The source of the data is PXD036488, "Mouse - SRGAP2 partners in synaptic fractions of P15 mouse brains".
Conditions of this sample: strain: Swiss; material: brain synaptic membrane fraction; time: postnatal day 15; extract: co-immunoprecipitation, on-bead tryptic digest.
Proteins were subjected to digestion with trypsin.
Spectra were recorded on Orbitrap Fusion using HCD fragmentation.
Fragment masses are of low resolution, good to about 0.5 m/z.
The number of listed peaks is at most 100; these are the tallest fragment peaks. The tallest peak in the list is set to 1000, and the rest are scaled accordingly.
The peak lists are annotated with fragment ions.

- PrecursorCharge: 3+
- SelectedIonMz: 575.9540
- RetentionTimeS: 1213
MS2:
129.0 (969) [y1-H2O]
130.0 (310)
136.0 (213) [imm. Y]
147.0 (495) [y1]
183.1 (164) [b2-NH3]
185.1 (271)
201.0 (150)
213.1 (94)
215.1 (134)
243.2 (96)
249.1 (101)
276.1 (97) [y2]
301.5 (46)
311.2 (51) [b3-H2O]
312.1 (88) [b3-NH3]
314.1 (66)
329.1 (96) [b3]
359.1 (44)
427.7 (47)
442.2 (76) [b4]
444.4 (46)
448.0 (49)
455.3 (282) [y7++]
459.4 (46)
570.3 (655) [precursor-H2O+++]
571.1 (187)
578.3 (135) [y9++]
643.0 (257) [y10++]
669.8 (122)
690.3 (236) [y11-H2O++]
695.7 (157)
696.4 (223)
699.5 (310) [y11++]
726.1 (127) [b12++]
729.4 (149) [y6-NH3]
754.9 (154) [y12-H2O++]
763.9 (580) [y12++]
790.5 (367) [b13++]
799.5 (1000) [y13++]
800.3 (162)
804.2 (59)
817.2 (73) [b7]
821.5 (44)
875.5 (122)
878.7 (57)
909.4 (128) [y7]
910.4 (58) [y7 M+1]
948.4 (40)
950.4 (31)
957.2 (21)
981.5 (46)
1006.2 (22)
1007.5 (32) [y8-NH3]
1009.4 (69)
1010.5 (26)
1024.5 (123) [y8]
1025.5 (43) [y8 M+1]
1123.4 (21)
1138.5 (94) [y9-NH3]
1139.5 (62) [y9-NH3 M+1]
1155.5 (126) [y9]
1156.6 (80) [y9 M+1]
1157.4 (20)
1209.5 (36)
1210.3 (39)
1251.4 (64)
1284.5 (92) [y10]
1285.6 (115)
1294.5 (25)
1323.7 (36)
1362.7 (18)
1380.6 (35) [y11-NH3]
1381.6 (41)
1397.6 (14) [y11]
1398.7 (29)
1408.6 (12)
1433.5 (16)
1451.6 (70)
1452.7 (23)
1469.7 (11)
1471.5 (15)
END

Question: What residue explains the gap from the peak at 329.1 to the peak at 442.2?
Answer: Observed 113.1, residue mass 113.1, matched to leucine or isoleucine (L/I).

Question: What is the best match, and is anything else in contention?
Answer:
#1 KAEIEMDYSRNLEK [99%]

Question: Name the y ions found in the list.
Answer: y1, y2, y7, y8, y9, y10, y11, y12 and y13.

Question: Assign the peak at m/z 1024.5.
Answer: The ion at m/z 1024.5 is y8, corresponding to the last 8 residues (DYSRNLEK), charge 1+.